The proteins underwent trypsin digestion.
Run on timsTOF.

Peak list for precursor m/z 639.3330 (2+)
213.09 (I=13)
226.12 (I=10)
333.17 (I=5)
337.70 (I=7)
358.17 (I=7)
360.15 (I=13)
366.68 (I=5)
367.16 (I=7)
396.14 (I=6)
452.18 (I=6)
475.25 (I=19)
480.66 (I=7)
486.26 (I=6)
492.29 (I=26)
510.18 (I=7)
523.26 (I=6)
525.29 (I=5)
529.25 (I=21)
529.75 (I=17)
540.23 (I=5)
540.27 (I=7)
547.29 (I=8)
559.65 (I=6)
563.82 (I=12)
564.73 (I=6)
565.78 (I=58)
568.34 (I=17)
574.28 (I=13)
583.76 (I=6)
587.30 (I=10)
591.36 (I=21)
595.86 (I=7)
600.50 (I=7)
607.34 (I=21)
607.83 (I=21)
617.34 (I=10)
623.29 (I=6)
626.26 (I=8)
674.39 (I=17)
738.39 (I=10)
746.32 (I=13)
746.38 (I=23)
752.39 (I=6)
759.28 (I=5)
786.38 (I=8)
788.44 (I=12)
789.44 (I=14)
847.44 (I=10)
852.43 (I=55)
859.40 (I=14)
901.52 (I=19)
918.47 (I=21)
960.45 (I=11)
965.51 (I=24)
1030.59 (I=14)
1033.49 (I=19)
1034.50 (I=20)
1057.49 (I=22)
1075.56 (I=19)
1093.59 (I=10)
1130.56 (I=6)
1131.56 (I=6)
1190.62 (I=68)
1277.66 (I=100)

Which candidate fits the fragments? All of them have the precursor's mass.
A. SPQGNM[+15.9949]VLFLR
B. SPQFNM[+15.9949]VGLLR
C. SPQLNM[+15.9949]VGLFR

Option C. Tally of matched b and y ions: 4 for A, 4 for B and 9 for C.

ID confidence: near certain, 99%
Labelled peaks:
* 1277.66 = parent+
* 1190.62 = y10+
* 852.43 = y7+
* 492.29 = y4+
* 965.51 = y8+
* 591.36 = y5+
* 901.52 = y8-CH4SO+
* 674.39 = y6-CH4SO+
* 788.44 = y7-CH4SO+
* 738.39 = y6+
* 587.30 = y10-NH3++
* 547.29 = y9++
* 786.38 = b7+
* 540.27 = b5+
Probably mixed in: FPDATEDELLK (2+, m/z 639.31): b3+ 360.15, y5+ 617.34, y6+ 746.38, y7+ 847.44, y8+ 918.47, y9+ 1033.49